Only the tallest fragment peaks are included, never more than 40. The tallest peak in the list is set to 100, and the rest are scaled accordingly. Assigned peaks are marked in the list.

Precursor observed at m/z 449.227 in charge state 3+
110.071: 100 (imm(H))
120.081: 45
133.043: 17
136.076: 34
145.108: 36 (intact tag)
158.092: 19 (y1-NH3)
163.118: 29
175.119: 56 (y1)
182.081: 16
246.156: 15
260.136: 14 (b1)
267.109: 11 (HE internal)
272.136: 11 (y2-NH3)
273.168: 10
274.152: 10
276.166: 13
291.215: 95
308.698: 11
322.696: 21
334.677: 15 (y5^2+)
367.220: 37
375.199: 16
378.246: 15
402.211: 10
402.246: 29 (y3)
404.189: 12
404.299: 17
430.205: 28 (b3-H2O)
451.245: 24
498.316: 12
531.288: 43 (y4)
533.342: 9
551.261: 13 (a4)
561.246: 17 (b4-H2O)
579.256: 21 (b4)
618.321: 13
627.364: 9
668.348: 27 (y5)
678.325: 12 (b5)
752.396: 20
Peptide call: [iTRAQ4plex]-DTSMVHELNR, 99%
Modifications: an iTRAQ 4-plex tag on the N-terminus
Formula: C52[13C]3H92N17[15N]O19S
Calculated mass: 1344.6578 Da
Cleavages seen: 6 of 9
Species: Mus musculus
Observed mass: 1344.659 Da

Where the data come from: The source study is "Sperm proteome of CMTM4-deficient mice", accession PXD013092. The biological material was derived from Mus musculus. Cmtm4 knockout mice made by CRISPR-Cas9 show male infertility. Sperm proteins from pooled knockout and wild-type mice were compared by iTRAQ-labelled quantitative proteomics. The enzyme used for digestion was trypsin. Measurements were performed with Q Exactive as the instrument.